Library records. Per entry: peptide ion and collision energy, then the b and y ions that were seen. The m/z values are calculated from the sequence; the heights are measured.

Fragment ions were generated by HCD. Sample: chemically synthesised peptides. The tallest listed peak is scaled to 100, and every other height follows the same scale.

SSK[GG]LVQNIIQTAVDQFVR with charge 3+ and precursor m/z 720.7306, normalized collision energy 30
  175.071   5 <b2>
  175.119   19 <y1>
  417.209   12 <b3>
  421.256   10 <y3>
  436.235   19 <b7^2>
  492.777   20 <b8^2>
  530.293   17 <b4>
  532.280   15 <y9^2>
  549.314   37 <y4>
  629.362   28 <b5>
  663.872   9 <b11^2>
  664.341   68 <y5>
  757.420   22 <b6>
  763.410   100 <y6>
  834.447   59 <y7>
  871.463   45 <b7>
  935.495   99 <y8>
  984.547   51 <b8>
  1063.553   82 <y9>
  1097.631   21 <b9>
  1176.637   43 <y10>

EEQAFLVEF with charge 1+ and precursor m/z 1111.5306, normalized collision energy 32
  166.086   5 <y1>
  259.092   28 <b2>
  295.129   5 <y2>
  387.151   78 <b3>
  394.197   3 <y3>
  458.188   100 <b4>
  605.257   59 <b5>
  718.341   29 <b6>
  817.409   5 <b7>

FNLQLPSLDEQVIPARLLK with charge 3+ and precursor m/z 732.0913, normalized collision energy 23
  262.119   33 <b2>
  349.240   1 <y6^2>
  375.203   13 <b3>
  503.261   9 <b4>
  616.345   15 <b5>
  697.472   7 <y6>
  741.438   2 <y13^2>
  789.964   100 <y14^2>
  810.556   2 <y7>
  846.506   37 <y15^2>
  910.536   25 <y16^2>
  967.078   25 <y17^2>
  1024.099   2 <y18^2>

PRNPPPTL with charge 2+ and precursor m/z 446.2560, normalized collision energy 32
  132.102   34 <y1>
  233.132   84 <b4^2>
  254.161   25 <b2>
  281.658   87 <b5^2>
  330.185   41 <b6^2>
  368.204   100 <b3>
  380.709   14 <b7^2>
  427.255   25 <y4>
  465.257   56 <b4>
  524.308   8 <y5>
  562.310   26 <b5>
  760.410   20 <b7>
  794.452   6 <y7>

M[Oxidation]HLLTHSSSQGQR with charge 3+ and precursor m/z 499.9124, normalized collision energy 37
  175.119   15 <y1>
  285.102   25 <b2>
  306.662   3 <b5^2>
  360.199   17 <y3>
  375.192   7 <b6^2>
  398.186   20 <b3>
  443.710   17 <y8^2>
  488.258   13 <y4>
  494.234   14 <y9^2>
  511.270   10 <b4>
  550.776   3 <y10^2>
  575.290   29 <y5>
  607.318   14 <y11^2>
  612.317   11 <b5>
  662.322   58 <y6>
  749.354   100 <y7>
  886.413   14 <y8>
  987.460   9 <y9>
  1100.544   3 <y10>

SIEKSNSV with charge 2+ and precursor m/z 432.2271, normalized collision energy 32
  118.086   28 <y1>
  201.123   40 <b2>
  205.118   25 <y2>
  319.161   2 <y3>
  330.166   6 <b3>
  388.711   2 <y7^2>
  406.193   6 <y4>
  458.261   2 <b4>
  534.288   23 <y5>
  545.293   6 <b5>
  659.336   11 <b6>
  663.331   100 <y6>
  746.368   8 <b7>
  776.415   3 <y7>

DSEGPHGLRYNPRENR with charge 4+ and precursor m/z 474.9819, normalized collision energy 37
  175.119   14 <y1>
  203.066   10 <b2>
  289.162   13 <y2>
  336.183   6 <y5^2>
  393.204   2 <y6^2>
  406.555   1 <y9^3>
  418.204   4 <y3>
  425.562   17 <y10^3>
  471.248   19 <y11^3>
  474.736   9 <y7^2>
  503.599   29 <y12^3>
  522.606   100 <y13^3>
  565.620   38 <y14^3>
  574.306   2 <y4>
  594.631   8 <y15^3>
  609.329   2 <y9^2>
  637.839   4 <y10^2>
  706.369   4 <y11^2>

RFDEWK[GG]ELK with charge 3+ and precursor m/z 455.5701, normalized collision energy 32
  147.113   46 <y1>
  260.197   44 <y2>
  304.177   10 <b2>
  367.666   2 <b5^2>
  389.239   26 <y3>
  409.232   2 <y5^2>
  419.204   97 <b3>
  488.735   3 <b6^2>
  548.246   100 <b4>
  631.377   42 <y4>
  734.326   25 <b5>
  817.457   5 <y5>
  976.464   1 <b6>
  1105.506   2 <b7>

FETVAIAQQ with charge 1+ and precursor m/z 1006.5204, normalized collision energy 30
  147.076   41 <y1>
  275.135   57 <y2>
  277.118   66 <b2>
  346.172   36 <y3>
  378.166   79 <b3>
  477.234   29 <b4>
  548.271   100 <b5>
  661.356   32 <b6>
  732.393   9 <b7>

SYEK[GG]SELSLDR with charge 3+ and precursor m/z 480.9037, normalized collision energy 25
  175.119   7 <y1>
  202.119   1 <y3^2>
  245.635   6 <y4^2>
  251.103   20 <b2>
  290.146   12 <y2>
  302.177   6 <y5^2>
  355.161   1 <b5^2>
  380.145   5 <b3>
  403.230   26 <y3>
  419.682   3 <b6^2>
  476.225   1 <b7^2>
  490.262   100 <y4>
  531.283   12 <y8^2>
  595.804   20 <y9^2>
  603.346   41 <y5>
  622.283   4 <b4>
  677.336   4 <y10^2>
  709.315   3 <b5>
  732.389   7 <y6>
  819.421   14 <y7>
  838.358   15 <b6>
  951.442   2 <b7>

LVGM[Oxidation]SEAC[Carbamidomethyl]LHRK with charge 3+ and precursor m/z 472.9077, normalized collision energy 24
  213.160   10 <b2>
  500.753   5 <y8^2>
  574.271   3 <y9^2>
  602.782   100 <y10^2>
  652.316   19 <y11^2>
  784.425   2 <y6>
  1000.499   1 <y8>

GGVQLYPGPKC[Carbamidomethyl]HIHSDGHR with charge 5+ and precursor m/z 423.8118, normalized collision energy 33
  115.050   10 <b2>
  156.593   5 <y2^2>
  175.119   64 <y1>
  214.119   19 <b3>
  312.178   5 <y2>
  342.177   2 <b4>
  354.662   48 <y6^2>
  369.199   100 <y3>
  416.200   2 <y10^3>
  448.551   21 <y11^3>
  467.558   31 <y12^3>
  479.734   10 <y8^2>
  484.226   38 <y4>
  499.909   81 <y13^3>
  554.264   14 <y14^3>
  559.749   17 <y9^2>
  571.258   76 <y5>
  623.797   17 <y10^2>
  672.323   26 <y11^2>
  700.834   43 <y12^2>
  708.317   50 <y6>
  749.360   26 <y13^2>
  821.401   12 <y7>
  958.460   5 <y8>
  1118.491   2 <y9>